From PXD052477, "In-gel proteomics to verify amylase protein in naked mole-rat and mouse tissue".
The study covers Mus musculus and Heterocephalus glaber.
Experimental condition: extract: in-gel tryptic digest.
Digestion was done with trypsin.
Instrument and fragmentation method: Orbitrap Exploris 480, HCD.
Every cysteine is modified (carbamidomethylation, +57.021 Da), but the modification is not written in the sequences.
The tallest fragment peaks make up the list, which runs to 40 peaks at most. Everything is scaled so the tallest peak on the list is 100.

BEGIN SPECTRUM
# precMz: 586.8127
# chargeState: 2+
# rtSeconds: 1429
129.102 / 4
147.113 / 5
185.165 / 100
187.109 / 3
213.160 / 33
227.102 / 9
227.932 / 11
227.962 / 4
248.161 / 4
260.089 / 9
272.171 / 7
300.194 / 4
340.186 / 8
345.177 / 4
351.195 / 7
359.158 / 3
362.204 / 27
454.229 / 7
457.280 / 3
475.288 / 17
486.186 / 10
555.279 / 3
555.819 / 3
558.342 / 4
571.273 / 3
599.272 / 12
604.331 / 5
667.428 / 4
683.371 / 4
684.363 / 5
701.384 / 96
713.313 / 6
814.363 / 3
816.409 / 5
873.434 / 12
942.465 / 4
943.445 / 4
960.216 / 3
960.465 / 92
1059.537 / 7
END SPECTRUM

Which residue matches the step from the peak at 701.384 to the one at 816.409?
Measured gap 115.025 versus residue mass 115.027: a match to aspartate (D).

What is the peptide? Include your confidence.
LVSGDPEINTK
Posterior probability: 0.99
Other candidates: n/a

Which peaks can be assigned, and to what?
y1 at 147.113, y2 at 248.161, y3 at 362.204, y4 at 475.288, y5 at 604.331, y6 at 701.384, y6++ at 351.195, y7 at 816.409, y8 at 873.434, y9 at 960.465, y10 at 1059.537, b2 at 213.160, b3 at 300.194, y1-H2O at 129.102, y3-NH3 at 345.177, y4-H2O at 457.280, y6-H2O at 683.371, y6-NH3 at 684.363, y9-NH3 at 943.445, b5-H2O at 454.229, a2 at 185.165, int(VS) at 187.109, int(PE) at 227.102, int(SGD) at 260.089, int(PEI) at 340.186, int(VSGD) at 359.158, int(PEINT) at 555.279

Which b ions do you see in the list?
b2 and b3.

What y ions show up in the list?
y1, y2, y3, y4, y5, y6, y7, y8, y9 and y10.